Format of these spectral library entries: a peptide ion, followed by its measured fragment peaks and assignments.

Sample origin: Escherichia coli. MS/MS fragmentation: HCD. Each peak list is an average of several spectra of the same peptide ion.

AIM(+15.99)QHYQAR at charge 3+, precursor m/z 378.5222
84.045   18.2% [imm Q-NH3]; 84.081   35.5%; 86.060   5.8%; 86.097   99.6% [imm L/I]; 87.055   4.7%;
88.040   10.9%; 101.071   10.2% [imm Q]; 102.055   11.9%; 110.072   29.9% [imm H]; 112.087   9.4% [imm R-NH3];
113.071   7.0%; 115.087   6.6%; 116.071   4.4%; 120.081   100.0%; 129.066   7.3%;
129.102   62.5%; 130.087   12.8%; 131.082   8.4%; 136.076   35.0% [imm Y]; 141.066   7.0%;
141.102   6.3%; 143.118   15.2%; 144.053   22.8%; 147.113   22.9%; 157.134   58.9% [a2];
158.093   10.9% [y1-NH3]; 159.077   7.5%; 165.070   10.0%; 166.053   37.7%; 169.098   8.5%;
172.048   23.0%; 173.128   4.2%; 175.119   56.5% [y1]; 180.102   4.5%; 183.113   6.0%;
185.129   7.6% [b2]; 185.165   12.4%; 197.128   4.3%; 200.141   4.7%; 203.119   6.6%;
212.103   4.2%; 214.087   29.3%; 232.141   4.9%; 246.156   17.5% [y2]; 272.171   13.1%;
304.162   4.7%; 315.177   36.9%; 318.152   6.5%; 319.172   19.1%; 337.673   16.8% [y5++];
340.653   19.9%; 346.672   11.5%; 357.193   3.9% [y3-NH3]; 374.216   7.3% [y3]; 392.696   8.0%;
393.191   9.2% [y6-NH3++]; 420.691   6.6%; 425.702   7.2%; 434.707   5.3%; 443.220   16.4% [y7-CH4SO++];
462.232   28.0%; 475.221   17.0% [y7++]; 480.769   15.2%; 537.279   22.5% [y4]; 545.266   13.1%;
583.285   25.6%; 593.263   6.4%; 609.265   10.9%; 674.337   17.0% [y5]
Match probability: 99%

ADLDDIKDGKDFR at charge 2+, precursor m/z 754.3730
171.113   2.3%; 175.119   8.1% [y1]; 186.087   9.0%; 187.072   4.4% [b2]; 188.092   8.5%;
199.107   2.0%; 201.123   8.6%; 213.086   2.4%; 219.077   2.5%; 230.113   5.0%;
242.187   2.0% [int. IK]; 244.165   6.2%; 250.094   2.3%; 258.108   1.2%; 261.091   2.2%;
261.125   2.4%; 263.066   9.7%; 272.173   2.3%; 282.108   1.6%; 293.097   1.2%;
300.154   4.9% [b3]; 312.049   6.8%; 315.129   7.2%; 322.187   100.0% [y2]; 330.060   12.1%;
348.070   6.7%; 378.167   1.2%; 381.177   7.0%; 386.215   1.4%; 394.006   2.0%;
397.172   1.5% [b4-H2O]; 409.292   4.1%; 410.026   6.1%; 415.181   4.9% [b4]; 427.303   1.4%;
428.037   25.0%; 429.240   1.9% [int. KDGK]; 433.230   2.9% [y7++]; 437.215   5.2% [y3]; 459.174   2.3% [int. DLDD];
489.772   8.2% [y8++]; 508.004   18.2%; 510.219   5.0%; 512.198   3.0% [b5-H2O]; 526.260   1.8%;
530.208   22.0% [b5]; 544.271   4.6%; 547.286   9.8% [y9++]; 560.343   3.3%; 572.140   2.4%;
572.926   3.1%; 591.263   2.5%; 598.279   1.7%; 604.800   10.6% [y10++]; 608.194   5.1%;
615.298   4.9% [a6]; 622.331   21.4% [y5]; 643.293   5.0% [b6]; 652.341   2.3% [y11-H2O++]; 656.288   31.6%;
661.342   34.8% [y11++]; 683.280   4.4%; 714.861   1.4%; 718.852   5.1% [y12++]; 719.357   5.2% [y12++ M+1];
736.367   2.4%; 737.358   27.5% [y6]; 745.368   15.6% [precursor-H2O++]; 766.316   2.2%; 814.418   1.9%;
827.439   2.4%; 865.453   30.2% [y7]; 886.415   7.7% [b8]; 926.426   1.9%; 956.551   7.7%;
978.540   15.6% [y8]; 998.401   2.9%; 999.404   11.3%; 1071.541   2.3% [b10]; 1093.568   7.5% [y9];
1120.621   8.2%; 1146.475   4.7%; 1168.545   8.1% [b11-H2O]; 1186.557   26.0% [b11]; 1208.593   6.6% [y10]
Match probability: 99%

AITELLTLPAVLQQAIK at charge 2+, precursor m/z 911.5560
129.104   32.3% [y1-H2O]; 130.087   8.7% [y1-NH3]; 136.077   33.7%; 147.114   17.9% [y1]; 157.134   10.3% [a2];
159.093   9.0%; 169.098   5.8%; 169.135   6.9%; 171.114   6.2%; 173.130   6.3%;
175.121   21.5%; 183.114   5.3%; 183.151   15.0%; 185.093   9.0%; 185.129   10.1% [b2];
185.166   23.2%; 197.130   10.7%; 199.109   6.4%; 199.182   10.1%; 200.141   7.8%;
201.125   15.1%; 211.145   13.4%; 212.104   5.7%; 213.088   7.7%; 213.161   17.0%;
217.136   8.6%; 226.120   11.2%; 227.104   13.3%; 227.177   7.4%; 228.136   7.4%;
229.120   10.3%; 229.158   13.3%; 230.115   14.9%; 231.098   7.4%; 233.167   11.1%;
240.135   8.2%; 242.151   8.5%; 243.135   13.7%; 244.131   17.8%; 261.125   6.0%;
261.161   8.2%; 268.168   12.5% [b3-H2O]; 286.178   5.5% [b3]; 296.198   6.4%; 300.159   7.5%;
310.214   7.8%; 326.173   6.7%; 326.209   6.9%; 332.162   6.0%; 334.142   7.6%;
345.187   9.8%; 347.231   5.8%; 357.181   11.0%; 365.222   7.9%; 397.210   10.1% [b4-H2O];
415.221   20.0% [b4]; 442.268   6.7% [y4-NH3]; 470.265   5.6%; 492.279   7.4%; 510.302   10.9% [b5-H2O];
528.310   17.1% [b5]; 533.812   5.5%; 583.323   8.4%; 584.330   8.6%; 587.350   7.0% [y5];
593.332   9.4%; 602.404   5.9%; 611.347   16.3%; 637.373   5.3% [int. PAVLQQ]; 700.432   8.3% [y6];
706.409   6.8%; 708.412   12.9%; 724.430   21.2% [b7-H2O]; 786.396   9.1%; 816.441   6.8%;
827.437   14.2%; 852.470   5.3%; 887.498   8.6%; 889.458   5.6%; 953.513   9.2%;
967.601   100.0% [y9]; 971.480   5.6%; 993.503   18.9%; 1066.589   9.1%; 1075.554   5.4%;
1080.696   13.4% [y10]; 1081.679   7.1%; 1106.591   6.1%; 1111.536   7.1%; 1125.606   8.7%;
1159.629   10.9%; 1181.736   28.1% [y11]; 1220.631   13.2%; 1221.659   9.4%; 1245.665   6.1%;
1280.700   7.9%; 1294.822   16.1% [y12]; 1316.731   10.7%; 1317.718   5.5%; 1351.673   9.8%
Match probability: 99%

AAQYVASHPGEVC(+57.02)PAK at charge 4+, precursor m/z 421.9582
116.017   4.3%; 124.488   4.6%; 124.499   3.9%; 124.527   3.2%; 124.536   2.6%;
126.091   22.8%; 129.066   1.5%; 129.102   11.8% [y1-H2O]; 130.086   7.4% [y1-NH3]; 131.081   6.0%;
133.043   10.5% [imm C(cam)]; 136.076   10.3% [imm Y]; 141.102   4.3%; 143.081   11.1% [b2]; 143.118   4.4%;
147.113   13.2% [y1]; 155.081   1.3%; 159.076   4.1%; 160.108   1.3%; 161.092   1.4%;
169.097   3.6%; 175.119   2.1%; 183.112   1.4%; 197.103   1.3%; 199.071   1.4%;
200.103   3.4%; 200.139   2.7% [y2-H2O]; 201.123   1.3% [y2-NH3]; 218.150   19.6% [y2]; 225.098   4.0%;
227.102   2.3%; 234.134   1.3%; 235.118   1.6%; 235.144   3.1%; 240.170   1.8%;
241.081   2.3%; 247.107   2.1%; 260.114   3.7%; 263.138   1.5%; 264.133   1.9%;
268.165   3.5%; 271.140   14.7% [b3]; 278.125   4.5% [int. ASH-H2O]; 284.124   3.1% [int. PGE]; 286.151   1.4%;
296.135   6.5% [int. ASH]; 299.182   2.1%; 301.775   3.7%; 307.132   5.2%; 315.202   16.9% [y3];
329.127   1.6% [int. C(+57.02)PA]; 333.176   1.7%; 340.186   1.3%; 342.651   3.7%; 383.192   2.0% [int. PGEV];
397.208   2.5%; 406.208   2.3% [a4]; 412.254   1.4%; 413.258   1.7%; 415.193   3.7%;
434.203   4.3% [b4]; 446.260   2.3%; 455.212   5.7%; 457.252   1.3%; 475.233   4.4% [y4];
486.230   1.9%; 529.272   1.3%; 544.234   6.2%; 557.267   3.6%; 575.303   3.3%;
576.776   1.7% [y11++]; 579.251   3.3%; 586.294   1.5% [b6-H2O]; 595.246   1.5%; 613.257   26.9%;
615.272   2.9%; 625.318   7.5%; 628.305   1.7%; 631.267   20.9%; 656.299   2.4%;
658.314   2.6%; 672.293   1.8%; 672.356   16.9%; 674.309   14.3% [b7-NH3]; 684.294   8.5%;
685.279   1.4%; 686.310   6.4%; 701.320   1.5%; 702.304   90.7%; 715.336   2.6%;
727.336   1.4%; 729.353   1.4%; 745.347   48.3%; 755.331   6.8%; 756.317   1.5%;
757.347   2.4%; 760.365   1.8% [y7]; 773.341   100.0%; 841.382   2.0%; 857.418   13.0% [y8]
Match probability: 99%